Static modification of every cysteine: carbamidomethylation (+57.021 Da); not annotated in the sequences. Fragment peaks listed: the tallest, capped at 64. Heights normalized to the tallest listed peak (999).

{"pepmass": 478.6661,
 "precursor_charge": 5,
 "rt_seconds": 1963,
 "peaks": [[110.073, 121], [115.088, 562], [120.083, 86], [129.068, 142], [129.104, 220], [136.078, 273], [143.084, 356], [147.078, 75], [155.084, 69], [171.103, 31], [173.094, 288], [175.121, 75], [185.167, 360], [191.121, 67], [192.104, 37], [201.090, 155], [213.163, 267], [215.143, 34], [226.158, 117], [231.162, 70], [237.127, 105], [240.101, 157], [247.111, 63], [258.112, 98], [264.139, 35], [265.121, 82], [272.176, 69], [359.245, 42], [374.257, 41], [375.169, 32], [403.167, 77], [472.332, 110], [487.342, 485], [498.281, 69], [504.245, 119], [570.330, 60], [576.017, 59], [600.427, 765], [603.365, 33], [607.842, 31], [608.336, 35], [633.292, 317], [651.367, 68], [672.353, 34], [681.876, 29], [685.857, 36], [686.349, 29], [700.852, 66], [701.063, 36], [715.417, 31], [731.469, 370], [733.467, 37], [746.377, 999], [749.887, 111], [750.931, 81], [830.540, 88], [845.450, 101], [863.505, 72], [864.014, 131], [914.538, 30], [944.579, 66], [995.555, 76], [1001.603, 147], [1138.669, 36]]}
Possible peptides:
  AAEQYTPKAKYHGNVMLLRAK, 99%
Elemental formula: C107H173N31O29S
Matched intensity: 58%
Bond coverage: 14 of 20
Protein match: Fatty acid synthase (FASN, P49327)
Residues: 2429-2449
Species: Homo sapiens
Observed mass: 2388.294 Da
What each peak is:
600.427: y(5)
115.088: a(2)
487.342: y(4)
731.469: y(6)
143.084: b(2)
173.094: AE-CO internal
136.078: imm(Y)
129.104: y(1)-H2O
240.101: EQ-H2O internal
201.090: AE internal
1001.603: y(9)
864.014: y(15)^2 M+1
110.073: imm(H)
226.158: PK internal
237.127: YT-CO internal
258.112: EQ internal
830.540: y(7)
265.121: YT internal
750.931: y(13)^2
995.555: y(17)^2
863.505: y(15)^2
651.367: y(11)^2
944.579: y(8)
247.111: YT-H2O internal
576.017: y(15)^3
374.257: y(3)
685.857: b(12)-H2O^2
1138.669: y(10)
715.417: y(12)^2
686.349: b(12)-NH3^2

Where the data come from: Organism: Homo sapiens. Protease used: trypsin. The experiment used HCD for fragmentation.